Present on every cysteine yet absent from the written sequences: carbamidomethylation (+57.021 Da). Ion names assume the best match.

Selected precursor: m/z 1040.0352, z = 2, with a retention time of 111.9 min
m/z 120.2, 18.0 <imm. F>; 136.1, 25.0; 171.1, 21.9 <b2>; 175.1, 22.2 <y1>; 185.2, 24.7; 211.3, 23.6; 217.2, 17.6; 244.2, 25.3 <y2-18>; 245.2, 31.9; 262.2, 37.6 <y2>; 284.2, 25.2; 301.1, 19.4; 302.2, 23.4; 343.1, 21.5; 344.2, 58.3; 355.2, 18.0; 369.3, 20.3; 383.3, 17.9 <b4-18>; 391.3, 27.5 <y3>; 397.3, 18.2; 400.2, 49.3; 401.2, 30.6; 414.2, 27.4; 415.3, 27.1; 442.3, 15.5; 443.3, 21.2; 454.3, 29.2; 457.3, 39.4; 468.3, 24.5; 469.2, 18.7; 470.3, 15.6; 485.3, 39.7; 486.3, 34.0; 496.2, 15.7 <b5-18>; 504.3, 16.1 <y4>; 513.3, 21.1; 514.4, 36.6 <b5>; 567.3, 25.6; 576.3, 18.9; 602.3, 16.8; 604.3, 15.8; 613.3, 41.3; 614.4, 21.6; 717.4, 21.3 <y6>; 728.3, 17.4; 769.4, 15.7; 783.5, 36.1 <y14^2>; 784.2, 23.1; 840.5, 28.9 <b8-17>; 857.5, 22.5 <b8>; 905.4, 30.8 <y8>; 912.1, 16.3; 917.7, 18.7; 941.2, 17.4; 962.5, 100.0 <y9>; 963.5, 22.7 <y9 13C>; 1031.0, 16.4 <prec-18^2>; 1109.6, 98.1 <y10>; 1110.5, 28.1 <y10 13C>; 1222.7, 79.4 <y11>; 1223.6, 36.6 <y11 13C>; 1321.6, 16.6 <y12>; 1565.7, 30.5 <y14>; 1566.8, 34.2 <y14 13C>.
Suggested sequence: VAN(deam)DLPFVLFGGMNVLESR
Match confidence: 85%
Modifications: deamidation on N3
Chemical formula: C94H147N23O28S
Precursor error: +2.5 ppm
Observed mass: 2078.056 Da

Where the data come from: organism=Salmonella phage SPN3US. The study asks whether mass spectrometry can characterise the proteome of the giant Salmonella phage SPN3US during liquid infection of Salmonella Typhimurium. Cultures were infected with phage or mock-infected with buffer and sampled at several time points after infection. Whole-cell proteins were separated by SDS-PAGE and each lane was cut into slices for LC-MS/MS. Sample conditions: material: cells; medium: M9CA medium with glucose. The protease here was trypsin. Instrument: Orbitrap Fusion Lumos. Fragments were measured at unit resolution, so match them within 0.5 m/z.